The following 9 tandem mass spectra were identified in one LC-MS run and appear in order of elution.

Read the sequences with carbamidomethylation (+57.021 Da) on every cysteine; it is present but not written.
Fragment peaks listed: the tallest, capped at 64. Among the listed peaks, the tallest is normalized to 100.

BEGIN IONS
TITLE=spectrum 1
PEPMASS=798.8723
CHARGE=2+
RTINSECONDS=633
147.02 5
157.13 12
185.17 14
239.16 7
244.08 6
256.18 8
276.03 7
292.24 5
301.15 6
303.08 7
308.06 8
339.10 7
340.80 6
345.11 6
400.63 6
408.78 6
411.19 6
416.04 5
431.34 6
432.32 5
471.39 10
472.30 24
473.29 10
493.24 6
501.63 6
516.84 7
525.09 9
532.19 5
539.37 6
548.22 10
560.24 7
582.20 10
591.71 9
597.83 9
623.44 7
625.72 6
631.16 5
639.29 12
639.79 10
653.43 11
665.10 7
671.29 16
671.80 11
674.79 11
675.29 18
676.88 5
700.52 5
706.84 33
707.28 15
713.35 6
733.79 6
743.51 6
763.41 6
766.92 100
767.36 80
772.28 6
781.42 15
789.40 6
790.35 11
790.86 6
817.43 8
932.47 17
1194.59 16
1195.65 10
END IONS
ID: ALAM[+15.9949]DFDKEEQQR (prob. 99%)
Cleavages seen: 8 of 12
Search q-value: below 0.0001
Residues the ladder does not order: A1-L2, D5-F6, K8-E9, Q12-R13
Identified fragments: 157.13 a2+ or y1-H2O+, 185.17 b2+, 256.18 b3+, 303.08 y2+, 431.34 y3+, 560.24 y4+, 597.83 y9++, 671.29 y10++ or y5-H2O+, 706.84 y11++, 817.43 y6+, 932.47 y7+, 1194.59 y9+, 1195.65 y9+ isotope

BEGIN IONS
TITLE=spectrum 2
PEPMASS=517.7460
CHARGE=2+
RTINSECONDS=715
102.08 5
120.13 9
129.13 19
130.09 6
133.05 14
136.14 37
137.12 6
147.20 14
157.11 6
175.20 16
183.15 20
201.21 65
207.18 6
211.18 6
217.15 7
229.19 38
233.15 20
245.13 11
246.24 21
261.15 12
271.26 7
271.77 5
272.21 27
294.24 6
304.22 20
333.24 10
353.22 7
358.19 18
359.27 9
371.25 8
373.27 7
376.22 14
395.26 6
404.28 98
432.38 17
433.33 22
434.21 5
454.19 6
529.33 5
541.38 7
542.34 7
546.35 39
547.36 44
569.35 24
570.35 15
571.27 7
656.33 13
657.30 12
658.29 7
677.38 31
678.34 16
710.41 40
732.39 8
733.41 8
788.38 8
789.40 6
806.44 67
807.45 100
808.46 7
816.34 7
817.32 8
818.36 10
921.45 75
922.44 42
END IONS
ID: IDEMIEER (prob. 99%)
Cleavages seen: 7 of 7
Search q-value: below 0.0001
Residues the ladder does not order: none
Identified fragments: 157.11 y1-H2O+, 175.20 y1+, 201.21 a2+, 211.18 b2-H2O+, 229.19 b2+, 304.22 y2+, 358.19 b3+, 433.33 y3+, 434.21 y3+ isotope, 529.33 y4-NH3+, 546.35 y4+, 677.38 y5+, 678.34 y5+ isotope, 788.38 y6-H2O+, 806.44 y6+, 921.45 y7+, 922.44 y7+ isotope

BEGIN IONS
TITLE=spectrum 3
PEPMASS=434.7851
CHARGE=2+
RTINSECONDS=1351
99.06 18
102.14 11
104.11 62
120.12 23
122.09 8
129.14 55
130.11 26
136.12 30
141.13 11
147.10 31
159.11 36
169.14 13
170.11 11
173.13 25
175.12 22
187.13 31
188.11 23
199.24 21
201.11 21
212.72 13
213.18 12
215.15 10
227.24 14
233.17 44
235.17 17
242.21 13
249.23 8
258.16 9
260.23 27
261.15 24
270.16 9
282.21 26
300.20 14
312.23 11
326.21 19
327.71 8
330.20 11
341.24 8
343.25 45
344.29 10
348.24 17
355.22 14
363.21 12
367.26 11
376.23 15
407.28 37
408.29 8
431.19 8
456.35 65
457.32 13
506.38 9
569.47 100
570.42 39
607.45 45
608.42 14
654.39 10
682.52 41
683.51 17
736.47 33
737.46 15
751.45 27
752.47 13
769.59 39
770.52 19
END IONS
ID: VSIILPAR (prob. 99%)
Cleavages seen: 6 of 7
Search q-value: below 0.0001
Residues the ladder does not order: P6-A7
Identified fragments: 159.11 a2+, 169.14 b2-H2O+, 175.12 y1+, 187.13 b2+, 282.21 b3-H2O+, 300.20 b3+, 326.21 y3-NH3+, 343.25 y3+, 456.35 y4+, 457.32 y4+ isotope, 569.47 y5+, 570.42 y5+ isotope, 682.52 y6+, 683.51 y6+ isotope, 769.59 y7+, 770.52 y7+ isotope

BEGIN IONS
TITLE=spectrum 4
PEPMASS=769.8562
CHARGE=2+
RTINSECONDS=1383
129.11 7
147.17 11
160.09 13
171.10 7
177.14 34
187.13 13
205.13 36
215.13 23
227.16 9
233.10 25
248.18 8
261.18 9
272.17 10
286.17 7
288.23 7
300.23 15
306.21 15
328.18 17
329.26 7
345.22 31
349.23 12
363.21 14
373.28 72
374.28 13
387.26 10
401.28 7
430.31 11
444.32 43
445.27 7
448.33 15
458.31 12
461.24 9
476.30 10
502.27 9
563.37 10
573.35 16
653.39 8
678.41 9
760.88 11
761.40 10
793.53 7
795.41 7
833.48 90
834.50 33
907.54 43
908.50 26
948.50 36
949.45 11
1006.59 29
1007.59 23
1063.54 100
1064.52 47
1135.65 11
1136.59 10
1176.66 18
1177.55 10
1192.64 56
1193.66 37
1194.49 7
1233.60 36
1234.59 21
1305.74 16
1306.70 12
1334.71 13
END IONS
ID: GFTGIDDPYEAPEK (prob. 99%)
Cleavages seen: 9 of 13
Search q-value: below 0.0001
Residues the ladder does not order: G1-F2, P8-E10, P12-E13
Identified fragments: 129.11 y1-H2O+, 147.17 y1+, 177.14 a2+, 187.13 b2-H2O+, 205.13 b2+, 288.23 b3-H2O+, 306.21 b3+, 345.22 b4-H2O+, 363.21 b4+, 373.28 y3+, 374.28 y3+ isotope, 444.32 y4+, 445.27 y4+ isotope, 448.33 a5+, 458.31 b5-H2O+, 476.30 b5+, 563.37 a6+, 573.35 y5+ or b6-H2O+, 678.41 a7+, 760.88 prec-H2O++, 833.48 y7+, 834.50 y7+ isotope, 948.50 y8+, 949.45 y8+ isotope, 1063.54 y9+, 1064.52 y9+ isotope, 1176.66 y10+, 1177.55 y10+ isotope, 1233.60 y11+, 1234.59 y11+ isotope, 1334.71 y12+

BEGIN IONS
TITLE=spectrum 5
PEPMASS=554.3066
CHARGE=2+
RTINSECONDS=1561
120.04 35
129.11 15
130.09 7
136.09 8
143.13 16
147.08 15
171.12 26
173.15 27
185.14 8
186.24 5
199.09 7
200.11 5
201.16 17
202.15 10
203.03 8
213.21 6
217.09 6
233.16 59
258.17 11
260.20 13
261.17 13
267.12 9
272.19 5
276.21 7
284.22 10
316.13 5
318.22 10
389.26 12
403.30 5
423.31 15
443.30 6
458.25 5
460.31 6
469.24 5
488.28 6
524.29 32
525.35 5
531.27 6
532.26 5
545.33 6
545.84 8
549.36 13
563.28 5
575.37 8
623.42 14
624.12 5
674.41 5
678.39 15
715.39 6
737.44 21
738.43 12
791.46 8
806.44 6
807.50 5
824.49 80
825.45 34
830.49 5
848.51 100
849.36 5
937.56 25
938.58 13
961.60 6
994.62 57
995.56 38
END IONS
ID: LGLSNVTFEK (prob. 99%)
Cleavages seen: 9 of 9
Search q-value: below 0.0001
Residues the ladder does not order: none
Identified fragments: 120.04 immonium F, 129.11 y1-H2O+, 143.13 a2+, 147.08 y1+, 171.12 b2+, 258.17 y2-H2O+, 276.21 y2+, 284.22 b3+, 423.31 y3+, 469.24 y8++, 524.29 y4+, 525.35 y4+ isotope, 545.33 prec-H2O++, 623.42 y5+, 737.44 y6+, 738.43 y6+ isotope, 806.44 y7-H2O+, 824.49 y7+, 825.45 y7+ isotope, 937.56 y8+, 938.58 y8+ isotope, 961.60 b9+, 994.62 y9+, 995.56 y9+ isotope

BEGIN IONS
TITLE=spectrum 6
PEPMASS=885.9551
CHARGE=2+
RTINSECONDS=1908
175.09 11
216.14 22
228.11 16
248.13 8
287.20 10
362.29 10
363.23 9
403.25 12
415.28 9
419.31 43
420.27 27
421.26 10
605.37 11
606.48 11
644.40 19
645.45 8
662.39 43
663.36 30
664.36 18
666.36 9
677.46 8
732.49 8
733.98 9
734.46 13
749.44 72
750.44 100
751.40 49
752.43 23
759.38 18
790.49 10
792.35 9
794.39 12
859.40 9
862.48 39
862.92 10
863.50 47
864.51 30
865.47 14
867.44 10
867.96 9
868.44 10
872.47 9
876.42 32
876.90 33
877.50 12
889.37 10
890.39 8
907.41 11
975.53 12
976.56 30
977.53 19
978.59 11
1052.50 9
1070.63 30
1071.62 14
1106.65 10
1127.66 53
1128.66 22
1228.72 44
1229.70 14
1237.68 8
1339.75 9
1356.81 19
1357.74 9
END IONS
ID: NTAQQTGPTLDQILDR (prob. 99%)
Cleavages seen: 10 of 15
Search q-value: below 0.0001
Residues the ladder does not order: N1-T2, P8-T9, D11-I13, L14-D15
Identified fragments: 175.09 y1+, 216.14 b2+, 287.20 b3+, 403.25 y3+, 415.28 b4+, 644.40 y5+ or b6+, 759.38 y6+, 872.47 y7+, 876.90 prec-H2O++, 1070.63 y9+, 1071.62 y9+ isotope, 1127.66 y10+, 1128.66 y10+ isotope, 1228.72 y11+, 1229.70 y11+ isotope, 1237.68 b12-H2O+, 1339.75 y12-NH3+, 1356.81 y12+, 1357.74 y12+ isotope

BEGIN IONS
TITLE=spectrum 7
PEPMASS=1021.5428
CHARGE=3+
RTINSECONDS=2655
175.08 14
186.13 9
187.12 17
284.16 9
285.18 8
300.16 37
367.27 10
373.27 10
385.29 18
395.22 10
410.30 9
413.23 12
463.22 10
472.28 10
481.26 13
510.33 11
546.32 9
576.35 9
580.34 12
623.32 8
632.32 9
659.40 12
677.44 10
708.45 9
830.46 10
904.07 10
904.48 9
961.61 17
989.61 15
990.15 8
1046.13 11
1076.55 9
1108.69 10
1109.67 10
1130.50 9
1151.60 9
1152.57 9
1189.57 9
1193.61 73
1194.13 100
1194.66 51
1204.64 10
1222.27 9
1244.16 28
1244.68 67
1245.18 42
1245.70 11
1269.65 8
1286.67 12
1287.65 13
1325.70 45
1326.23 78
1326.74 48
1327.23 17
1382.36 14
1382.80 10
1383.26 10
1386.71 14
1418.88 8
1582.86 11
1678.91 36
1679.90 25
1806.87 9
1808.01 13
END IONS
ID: EGLIYTPAQLAVKPYLTQDSEIQITDR (prob. 99%)
Cleavages seen: 14 of 26
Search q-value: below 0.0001
Residues the ladder does not order: E1-G2, P7-A8, Q9-V12, P14-Y15, L16-T17, S20-I22, Q23-D26
Identified fragments: 175.08 y1+, 187.12 b2+, 300.16 b3+, 373.27 y6++ or y3-H2O+, 385.29 a4+, 395.22 b4-H2O+, 413.23 b4+, 481.26 y8++, 576.35 b5+, 632.32 y5+, 659.40 b6-H2O+, 677.44 b6+, 904.07 y15++, 961.61 y8+, 1076.55 y9+, 1109.67 y19++, 1194.13 y21++, 1204.64 y10+, 1244.16 y22++, 1287.65 y11-H2O+, 1325.70 y23++, 1382.36 y24++, 1418.88 y12+, 1678.91 y14+, 1679.90 y14+ isotope, 1806.87 y15+

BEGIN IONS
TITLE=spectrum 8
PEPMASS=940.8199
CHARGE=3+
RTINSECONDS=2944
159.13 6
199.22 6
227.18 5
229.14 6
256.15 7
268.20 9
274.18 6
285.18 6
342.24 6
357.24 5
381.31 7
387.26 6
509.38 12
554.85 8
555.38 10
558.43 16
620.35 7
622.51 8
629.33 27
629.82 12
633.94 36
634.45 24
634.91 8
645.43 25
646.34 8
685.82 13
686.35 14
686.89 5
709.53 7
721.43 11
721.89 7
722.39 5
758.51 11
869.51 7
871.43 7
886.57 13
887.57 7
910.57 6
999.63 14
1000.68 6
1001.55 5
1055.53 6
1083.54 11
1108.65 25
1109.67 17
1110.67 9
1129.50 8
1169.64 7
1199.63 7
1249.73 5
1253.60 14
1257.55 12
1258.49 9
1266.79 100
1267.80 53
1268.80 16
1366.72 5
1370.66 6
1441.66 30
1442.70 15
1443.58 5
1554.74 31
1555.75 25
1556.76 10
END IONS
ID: DSAIDAMCHGAQLAIPGILQISPSLNK (prob. 99%)
Cleavages seen: 14 of 26
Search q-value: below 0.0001
Residues the ladder does not order: D1-A3, D5-H9, G10-A11, G17-I18, P23-K27
Identified fragments: 256.15 b3-H2O+, 274.18 b3+, 357.24 y3-NH3+, 387.26 b4+, 555.38 b6-H2O+, 558.43 y5+, 629.33 b12++, 633.94 y12++, 645.43 y6+, 646.34 y6+ isotope, 685.82 b13++, 721.43 b14++, 758.51 y7+, 869.51 y8-NH3+, 886.57 y8+, 887.57 y8+ isotope, 910.57 y18++, 999.63 y9+, 1000.68 y9+ isotope, 1129.50 b11+, 1169.64 y11+, 1249.73 y12-NH3+, 1257.55 b12+, 1258.49 b12+ isotope, 1266.79 y12+, 1267.80 y12+ isotope, 1370.66 b13+, 1441.66 b14+, 1442.70 b14+ isotope, 1554.74 b15+, 1555.75 b15+ isotope

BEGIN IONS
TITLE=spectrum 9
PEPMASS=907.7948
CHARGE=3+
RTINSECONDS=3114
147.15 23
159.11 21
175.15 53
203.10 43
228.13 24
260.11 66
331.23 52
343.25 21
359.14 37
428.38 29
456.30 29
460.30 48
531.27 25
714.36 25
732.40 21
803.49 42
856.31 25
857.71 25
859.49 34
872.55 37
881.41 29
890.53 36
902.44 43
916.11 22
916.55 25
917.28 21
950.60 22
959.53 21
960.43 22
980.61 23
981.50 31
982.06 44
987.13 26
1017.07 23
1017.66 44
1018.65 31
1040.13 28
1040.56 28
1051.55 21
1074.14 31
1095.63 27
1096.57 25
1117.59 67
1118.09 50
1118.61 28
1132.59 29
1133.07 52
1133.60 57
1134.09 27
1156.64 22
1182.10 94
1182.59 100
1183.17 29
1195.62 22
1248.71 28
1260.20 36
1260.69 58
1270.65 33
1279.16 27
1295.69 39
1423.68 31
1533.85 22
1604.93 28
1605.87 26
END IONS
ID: MAGVESNAMLLAADVDDKPFWLTVK (prob. 99%)
Cleavages seen: 17 of 24
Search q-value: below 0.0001
Residues the ladder does not order: E5-S6, A13-V15, P19-W21, L22-V24
Identified fragments: 147.15 y1+, 159.11 immonium W, 175.15 a2+, 203.10 b2+, 228.13 y2-H2O+, 260.11 b3+, 331.23 a4+, 359.14 b4+, 460.30 y4+, 859.49 y15++, 872.55 y7-H2O+, 890.53 y7+, 916.11 y16++, 981.50 y17++, 1017.07 y18++, 1018.65 y8+, 1074.14 y19++, 1117.59 b11+ or y20++, 1133.60 y9+, 1182.59 y21++, 1248.71 y10+, 1260.20 y23++, 1279.16 b24-H2O++, 1295.69 y24++, 1533.85 y13+, 1604.93 y14+, 1605.87 y14+ isotope

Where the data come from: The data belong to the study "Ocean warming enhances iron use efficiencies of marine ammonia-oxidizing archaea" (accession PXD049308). Species of origin: Nitrosopumilus maritimus SCM1. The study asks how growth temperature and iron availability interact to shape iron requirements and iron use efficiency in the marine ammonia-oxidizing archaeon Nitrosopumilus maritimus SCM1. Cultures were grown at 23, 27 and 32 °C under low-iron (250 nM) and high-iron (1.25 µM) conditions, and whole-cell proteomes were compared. Conditions of this sample: strain: SCM1; material: whole cells; medium: trace metal clean medium with 1 mM ammonia. Proteins were subjected to digestion with trypsin. MS/MS acquired on Orbitrap Fusion. Low-resolution MS/MS; allow 0.5 m/z on fragment masses.